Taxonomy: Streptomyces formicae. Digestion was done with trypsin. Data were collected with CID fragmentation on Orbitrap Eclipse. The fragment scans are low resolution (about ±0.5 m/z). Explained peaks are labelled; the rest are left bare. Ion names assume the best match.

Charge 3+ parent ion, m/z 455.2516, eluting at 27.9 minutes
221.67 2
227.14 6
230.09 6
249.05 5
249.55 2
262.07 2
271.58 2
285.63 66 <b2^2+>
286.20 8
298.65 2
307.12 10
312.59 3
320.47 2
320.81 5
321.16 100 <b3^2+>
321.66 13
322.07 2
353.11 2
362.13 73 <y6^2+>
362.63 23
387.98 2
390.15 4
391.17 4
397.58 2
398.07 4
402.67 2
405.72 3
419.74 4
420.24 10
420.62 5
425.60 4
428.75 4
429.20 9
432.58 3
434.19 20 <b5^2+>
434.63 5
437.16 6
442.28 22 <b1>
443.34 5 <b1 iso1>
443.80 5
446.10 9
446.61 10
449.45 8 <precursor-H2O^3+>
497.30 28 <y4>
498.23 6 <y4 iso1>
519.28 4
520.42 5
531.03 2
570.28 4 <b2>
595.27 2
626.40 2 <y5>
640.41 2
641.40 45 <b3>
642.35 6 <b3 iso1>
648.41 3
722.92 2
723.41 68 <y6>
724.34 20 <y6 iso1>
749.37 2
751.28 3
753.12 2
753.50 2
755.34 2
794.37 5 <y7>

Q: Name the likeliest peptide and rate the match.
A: (+304.21)-HQAPEPPQR, very strong

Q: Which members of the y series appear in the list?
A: y4, y5, y6 and y7.

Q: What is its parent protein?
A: histidine kinase (KY5_5722c, A0A291QG21), residues 1176 to 1184.

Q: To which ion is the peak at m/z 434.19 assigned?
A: The ion at m/z 434.19 is b5^2+, corresponding to the first 5 residues (HQAPE), charge 2+.